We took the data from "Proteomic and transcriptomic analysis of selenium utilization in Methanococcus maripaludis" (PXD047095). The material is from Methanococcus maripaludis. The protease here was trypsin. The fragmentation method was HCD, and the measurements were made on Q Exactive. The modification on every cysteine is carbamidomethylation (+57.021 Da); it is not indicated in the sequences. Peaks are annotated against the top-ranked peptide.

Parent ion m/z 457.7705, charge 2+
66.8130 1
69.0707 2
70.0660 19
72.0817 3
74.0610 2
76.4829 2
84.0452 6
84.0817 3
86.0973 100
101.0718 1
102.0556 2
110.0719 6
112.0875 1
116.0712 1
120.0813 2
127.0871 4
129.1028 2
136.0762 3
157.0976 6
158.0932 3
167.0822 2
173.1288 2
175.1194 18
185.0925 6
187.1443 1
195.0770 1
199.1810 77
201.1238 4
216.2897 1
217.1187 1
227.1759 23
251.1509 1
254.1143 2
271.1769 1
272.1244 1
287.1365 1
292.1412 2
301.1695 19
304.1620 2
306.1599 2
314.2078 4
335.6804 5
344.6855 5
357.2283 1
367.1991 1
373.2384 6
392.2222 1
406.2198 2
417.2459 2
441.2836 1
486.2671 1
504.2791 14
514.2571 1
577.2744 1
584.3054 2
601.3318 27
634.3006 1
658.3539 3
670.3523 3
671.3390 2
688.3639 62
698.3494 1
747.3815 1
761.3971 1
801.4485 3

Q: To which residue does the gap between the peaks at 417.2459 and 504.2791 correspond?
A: Measured gap 87.0332 versus residue mass 87.0320: a match to serine (S).

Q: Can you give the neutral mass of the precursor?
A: Multiplying (m/z − 1.00728) by 2 gives a neutral mass of 913.526 Da.

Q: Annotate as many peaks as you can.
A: [(70.0660, "imm(P)"), (84.0452, "imm(E-H2O)"), (86.0973, "imm(L/I)"), (102.0556, "imm(E)"), (112.0875, "imm(R-NH3)"), (157.0976, "int(SP-CO)"), (158.0932, "y1-NH3"), (167.0822, "int(SP-H2O)"), (173.1288, "int(IS-CO)"), (175.1194, "y1"), (185.0925, "int(SP)"), (199.1810, "a2"), (201.1238, "int(IS)"), (227.1759, "b2"), (254.1143, "int(SPS-H2O)"), (272.1244, "int(SPS)"), (287.1365, "y2-NH3"), (301.1695, "y5^2"), (304.1620, "y2"), (314.2078, "b3"), (335.6804, "y6-H2O^2"), (344.6855, "y6^2"), (392.2222, "y7-H2O^2"), (417.2459, "y3"), (486.2671, "y4-H2O"), (504.2791, "y4"), (584.3054, "y5-NH3"), (601.3318, "y5"), (670.3523, "y6-H2O"), (671.3390, "y6-NH3"), (688.3639, "y6"), (801.4485, "y7")]

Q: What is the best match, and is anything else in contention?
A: LISPSIER, probability 0.99

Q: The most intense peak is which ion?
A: The ion imm(L/I) gives the peak at m/z 86.0973; it corresponds to the immonium ion of leucine or isoleucine.

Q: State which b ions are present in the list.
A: b2 and b3.

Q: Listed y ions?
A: y1, y2, y3, y4, y5, y6 and y7.